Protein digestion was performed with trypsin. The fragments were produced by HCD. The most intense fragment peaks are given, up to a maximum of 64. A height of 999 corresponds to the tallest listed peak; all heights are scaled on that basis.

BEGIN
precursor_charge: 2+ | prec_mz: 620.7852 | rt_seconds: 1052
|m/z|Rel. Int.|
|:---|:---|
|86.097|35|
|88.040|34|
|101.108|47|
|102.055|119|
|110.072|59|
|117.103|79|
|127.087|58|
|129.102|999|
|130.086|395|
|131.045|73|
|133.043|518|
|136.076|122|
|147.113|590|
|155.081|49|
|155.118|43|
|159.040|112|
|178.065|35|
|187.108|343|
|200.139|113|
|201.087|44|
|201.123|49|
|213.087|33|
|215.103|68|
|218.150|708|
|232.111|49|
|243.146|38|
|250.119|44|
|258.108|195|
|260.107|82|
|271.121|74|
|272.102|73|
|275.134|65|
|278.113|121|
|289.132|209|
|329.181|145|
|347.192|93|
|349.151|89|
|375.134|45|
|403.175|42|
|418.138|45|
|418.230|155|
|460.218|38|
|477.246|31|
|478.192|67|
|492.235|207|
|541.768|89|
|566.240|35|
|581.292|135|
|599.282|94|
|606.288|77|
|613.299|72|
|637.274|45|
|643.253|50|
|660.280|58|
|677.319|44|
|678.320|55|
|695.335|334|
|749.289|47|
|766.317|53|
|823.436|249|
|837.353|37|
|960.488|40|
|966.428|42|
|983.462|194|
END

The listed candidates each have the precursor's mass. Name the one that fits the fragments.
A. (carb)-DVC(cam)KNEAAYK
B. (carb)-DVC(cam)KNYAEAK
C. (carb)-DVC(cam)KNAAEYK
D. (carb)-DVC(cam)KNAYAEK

The answer is (carb)-DVC(cam)KNYAEAK, option B.

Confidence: 99%
Assigned peaks:
ion	m/z
y1-18	129.102
y2	218.150
y1	147.113
imm C(cam)	133.043
y1-17	130.086
y6	695.335
y7	823.436
internal-C(cam)K	289.132
y8^2+	492.235
b2	258.108
y8	983.462
y4	418.230
y3-18	329.181
y5	581.292
imm Y	136.076
internal-NY	278.113
imm E	102.055
y2-18	200.139
b1	159.040
y3	347.192
y9^2+	541.768
internal-NYA	349.151
internal-VC(cam)	260.107
a1	131.045
internal-NYAE	478.192
b5	660.280
b5-17	643.253
internal-VC(cam)-28	232.111
y2-17	201.123
imm K	101.108
b3	418.138
internal-AE	201.087
internal-NY-28	250.119
y6-18	677.319
internal-C(cam)KN	403.175
y8-17	966.428
internal-KN	243.146
internal-C(cam)KNY	566.240
imm D	88.040
internal-KNYA	477.246